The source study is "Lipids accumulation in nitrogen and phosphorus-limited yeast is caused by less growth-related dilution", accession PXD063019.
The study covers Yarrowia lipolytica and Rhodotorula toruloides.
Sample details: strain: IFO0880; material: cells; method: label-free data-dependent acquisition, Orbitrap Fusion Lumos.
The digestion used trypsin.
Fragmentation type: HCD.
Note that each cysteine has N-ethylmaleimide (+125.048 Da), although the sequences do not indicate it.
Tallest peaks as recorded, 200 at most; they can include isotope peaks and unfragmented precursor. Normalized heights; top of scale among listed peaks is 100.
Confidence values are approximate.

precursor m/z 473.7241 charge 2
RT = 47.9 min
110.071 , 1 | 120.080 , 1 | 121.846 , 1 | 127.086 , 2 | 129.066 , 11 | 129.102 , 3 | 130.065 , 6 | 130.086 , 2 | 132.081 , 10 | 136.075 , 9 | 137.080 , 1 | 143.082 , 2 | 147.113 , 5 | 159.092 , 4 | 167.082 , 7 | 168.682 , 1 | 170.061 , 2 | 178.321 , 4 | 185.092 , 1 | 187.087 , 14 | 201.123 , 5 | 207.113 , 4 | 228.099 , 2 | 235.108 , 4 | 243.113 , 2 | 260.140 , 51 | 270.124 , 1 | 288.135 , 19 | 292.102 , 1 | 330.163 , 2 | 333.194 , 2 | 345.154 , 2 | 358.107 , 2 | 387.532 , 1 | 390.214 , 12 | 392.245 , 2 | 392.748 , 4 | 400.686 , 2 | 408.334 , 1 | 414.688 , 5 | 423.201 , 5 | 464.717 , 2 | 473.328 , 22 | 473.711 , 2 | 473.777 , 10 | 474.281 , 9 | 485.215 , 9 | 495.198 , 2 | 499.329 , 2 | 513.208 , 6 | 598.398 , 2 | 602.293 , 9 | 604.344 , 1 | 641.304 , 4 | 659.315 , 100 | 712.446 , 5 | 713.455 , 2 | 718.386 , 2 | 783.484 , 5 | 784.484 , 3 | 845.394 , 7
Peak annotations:
m/z 147.113: y1
m/z 333.194: y2
m/z 390.214: y3
m/z 602.293: y5
m/z 659.315: y6
m/z 330.163: y6 2+
m/z 845.394: y7
m/z 423.201: y7 2+
m/z 288.135: b2
m/z 345.154: b3
m/z 129.102: y1-H2O
m/z 130.086: y1-NH3
m/z 641.304: y6-H2O
m/z 414.688: y7-NH3 2+
m/z 270.124: b2-H2O
m/z 260.140: a2
m/z 464.717: precursor-H2O 2+
m/z 159.092: imm W
Proposed sequence: TWGPDGWK (99%)
Bond coverage: 6 of 7; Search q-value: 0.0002; Observed mass: 945.434 Da